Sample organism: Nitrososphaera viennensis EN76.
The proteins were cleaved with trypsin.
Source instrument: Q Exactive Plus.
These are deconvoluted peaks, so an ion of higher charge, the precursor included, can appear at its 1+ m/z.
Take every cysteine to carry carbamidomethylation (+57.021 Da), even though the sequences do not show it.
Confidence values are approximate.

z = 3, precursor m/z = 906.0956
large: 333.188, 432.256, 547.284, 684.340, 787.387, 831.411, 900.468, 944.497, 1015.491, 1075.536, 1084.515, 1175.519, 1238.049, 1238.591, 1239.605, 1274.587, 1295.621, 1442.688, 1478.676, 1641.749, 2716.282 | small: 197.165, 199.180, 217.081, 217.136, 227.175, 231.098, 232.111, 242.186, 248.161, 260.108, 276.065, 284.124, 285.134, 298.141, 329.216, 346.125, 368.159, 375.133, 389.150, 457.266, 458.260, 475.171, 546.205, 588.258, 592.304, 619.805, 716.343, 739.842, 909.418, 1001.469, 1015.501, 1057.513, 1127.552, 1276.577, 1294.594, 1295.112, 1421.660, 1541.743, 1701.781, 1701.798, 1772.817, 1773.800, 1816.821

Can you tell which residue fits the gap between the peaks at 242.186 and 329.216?
Spacing 87.030 -> serine (S), residue mass 87.032.

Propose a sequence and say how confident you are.
KLSEEEALDCVFGYMIFHDVSAR
Confidence: confident, 99%

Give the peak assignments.
831.411 [y7], 1442.688 [y12], 1295.621 [y11], 944.497 [y8], 1075.536 [y9], 684.340 [y6], 2716.282 [precursor], 547.284 [y5], 1274.587 [b11], 432.256 [y4], 1175.519 [b10], 900.468 [b8], 1478.676 [b13], 1015.491 [b9], 1238.591 [y10], 787.387 [b7], 333.188 [y3], 1641.749 [b14], 1238.049 [y21++], 1541.743 [y13], 242.186 [b2], 716.343 [b6], 346.125 [int. SEE], 619.805 [y10++], 1816.821 [y15], 588.258 [b10++], 739.842 [b13++], 1701.781 [y14], 375.133 [int. DCV], 458.260 [b4], 276.065 [int. DC], 1421.660 [b12], 217.081 [int. SE], 260.108 [int. CV], 1057.513 [y9-H2O], 232.111 [int. CV-CO], 329.216 [b3], 368.159 [int. FGY], 389.150 [int. LDC], 285.134 [int. FH], 1294.594 [y22++]

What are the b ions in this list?
b2, b3, b4, b6, b7, b8, b9, b10, b11, b12, b13 and b14.

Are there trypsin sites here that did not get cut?
Cleavage was missed after K1, for a total of 1.